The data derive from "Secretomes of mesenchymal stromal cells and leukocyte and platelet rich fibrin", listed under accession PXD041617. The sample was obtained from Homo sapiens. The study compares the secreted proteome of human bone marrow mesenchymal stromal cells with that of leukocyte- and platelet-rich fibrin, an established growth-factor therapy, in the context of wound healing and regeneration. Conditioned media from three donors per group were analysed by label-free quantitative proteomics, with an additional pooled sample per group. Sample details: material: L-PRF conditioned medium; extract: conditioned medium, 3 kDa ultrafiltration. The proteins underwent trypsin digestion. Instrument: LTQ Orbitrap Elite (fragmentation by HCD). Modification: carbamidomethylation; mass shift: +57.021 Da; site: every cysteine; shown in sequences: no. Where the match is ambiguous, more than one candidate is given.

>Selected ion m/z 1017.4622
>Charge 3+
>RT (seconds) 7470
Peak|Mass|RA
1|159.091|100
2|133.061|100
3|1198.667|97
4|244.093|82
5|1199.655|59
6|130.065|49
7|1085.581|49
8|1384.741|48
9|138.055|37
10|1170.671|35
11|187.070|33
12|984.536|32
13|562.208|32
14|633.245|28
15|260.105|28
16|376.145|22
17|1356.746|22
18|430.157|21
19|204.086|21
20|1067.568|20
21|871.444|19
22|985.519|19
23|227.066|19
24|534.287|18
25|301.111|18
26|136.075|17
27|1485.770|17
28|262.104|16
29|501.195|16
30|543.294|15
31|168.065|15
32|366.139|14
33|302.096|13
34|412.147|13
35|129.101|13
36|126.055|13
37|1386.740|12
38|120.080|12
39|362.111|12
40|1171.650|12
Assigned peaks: 159.091 immonium W, 133.061 y1, 1198.667 b10, 244.093 y2-H2O, 1085.581 b9, 1384.741 b11, 1170.671 a10, 187.070 internal GE, 984.536 b8, 562.208 y6, 633.245 y7, 260.105 b2, 376.145 y4, 1356.746 a11, 430.157 internal QGDE, 1067.568 b9-H2O, 871.444 b7, 534.287 b9-H2O++, 301.111 y3-H2O, 1485.770 b12, 262.104 y2, 543.294 b9++, 302.096 y3-NH3
Peptide call: MQLLRDNLTLWTSDTQGDEAEAGEGGEN
P(correct): 90%
Modified residues: none
Bond coverage: 12 of 27
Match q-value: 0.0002
Precursor neutral mass: 3049.365 Da
Residues the ladder does not order: M1-Q2, L3-N7, S13-E21, G23-E24